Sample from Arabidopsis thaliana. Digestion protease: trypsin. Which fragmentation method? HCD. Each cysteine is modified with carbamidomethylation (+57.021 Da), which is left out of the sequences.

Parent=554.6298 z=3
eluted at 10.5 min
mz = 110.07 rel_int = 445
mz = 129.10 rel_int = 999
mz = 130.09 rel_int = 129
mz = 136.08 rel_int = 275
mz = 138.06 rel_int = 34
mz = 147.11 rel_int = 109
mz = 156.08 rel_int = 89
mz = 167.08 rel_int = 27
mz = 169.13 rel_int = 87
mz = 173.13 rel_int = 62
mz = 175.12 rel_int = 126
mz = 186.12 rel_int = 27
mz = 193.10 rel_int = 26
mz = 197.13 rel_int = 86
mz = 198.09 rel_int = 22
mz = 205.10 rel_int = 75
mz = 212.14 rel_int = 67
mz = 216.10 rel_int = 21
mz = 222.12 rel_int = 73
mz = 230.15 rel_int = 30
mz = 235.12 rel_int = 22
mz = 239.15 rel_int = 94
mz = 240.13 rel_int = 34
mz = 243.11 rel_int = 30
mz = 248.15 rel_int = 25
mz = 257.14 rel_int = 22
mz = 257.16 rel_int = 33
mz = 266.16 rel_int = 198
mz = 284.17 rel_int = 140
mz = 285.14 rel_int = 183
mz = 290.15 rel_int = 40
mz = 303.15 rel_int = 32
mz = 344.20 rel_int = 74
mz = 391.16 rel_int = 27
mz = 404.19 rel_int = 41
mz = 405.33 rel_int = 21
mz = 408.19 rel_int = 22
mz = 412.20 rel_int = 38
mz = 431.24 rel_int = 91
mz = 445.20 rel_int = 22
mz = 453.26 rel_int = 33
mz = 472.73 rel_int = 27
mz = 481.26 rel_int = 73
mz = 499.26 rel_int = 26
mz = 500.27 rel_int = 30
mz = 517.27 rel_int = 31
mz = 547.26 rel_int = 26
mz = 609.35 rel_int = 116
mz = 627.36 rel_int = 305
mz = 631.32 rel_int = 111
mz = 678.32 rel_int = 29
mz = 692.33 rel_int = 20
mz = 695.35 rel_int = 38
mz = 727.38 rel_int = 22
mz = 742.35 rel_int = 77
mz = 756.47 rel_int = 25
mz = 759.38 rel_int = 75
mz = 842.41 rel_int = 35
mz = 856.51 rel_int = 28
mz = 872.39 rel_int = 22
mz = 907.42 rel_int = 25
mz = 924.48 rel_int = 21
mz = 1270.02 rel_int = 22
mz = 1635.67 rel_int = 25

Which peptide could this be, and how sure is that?
KQSGYGGQTKPVFHK (very strong, 99%)

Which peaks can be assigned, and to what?
110.07  Imm-H
129.10  y1-18
130.09  y1-17
136.08  Imm-Y
147.11  y1
239.15  b2-18
240.13  b2-17
243.11  internal-GGQ
257.16  b2
266.16  y2-18
284.17  y2
344.20  b3
431.24  y3
481.26  internal-PVFH
627.36  y5
678.32  b7
856.51  y7
907.42  b9